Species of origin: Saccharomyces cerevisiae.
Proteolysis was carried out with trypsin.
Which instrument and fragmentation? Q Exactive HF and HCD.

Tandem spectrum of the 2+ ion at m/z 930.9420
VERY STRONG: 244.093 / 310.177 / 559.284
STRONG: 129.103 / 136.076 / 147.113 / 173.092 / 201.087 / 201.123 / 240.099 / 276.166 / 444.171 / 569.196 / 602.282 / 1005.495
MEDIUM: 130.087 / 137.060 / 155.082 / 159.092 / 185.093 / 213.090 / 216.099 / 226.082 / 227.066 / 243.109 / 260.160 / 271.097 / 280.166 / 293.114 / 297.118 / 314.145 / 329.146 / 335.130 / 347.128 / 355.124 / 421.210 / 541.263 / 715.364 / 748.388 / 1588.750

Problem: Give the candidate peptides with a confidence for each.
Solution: AEQDIEANQFIYEYK
Certainty: 0.99

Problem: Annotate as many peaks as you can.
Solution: y(1) +K 147.113; y(2) +Y 310.177; y(4) +YE 602.282; y(5) +I 715.364; b(2) +AE 201.087; b(3) +Q 329.146; b(4) +D 444.171; y(1)-H2O 129.103; y(1)-NH3 130.087; y(3)-H2O 421.210; a(2) 173.092; internal ANQ 314.145; Imm-Y 136.076

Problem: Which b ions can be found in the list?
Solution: b2, b3 and b4.

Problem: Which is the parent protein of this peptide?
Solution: Histone-lysine N-methyltransferase, H3 lysine-36 specific (SET2, P46995), residues 136 to 150.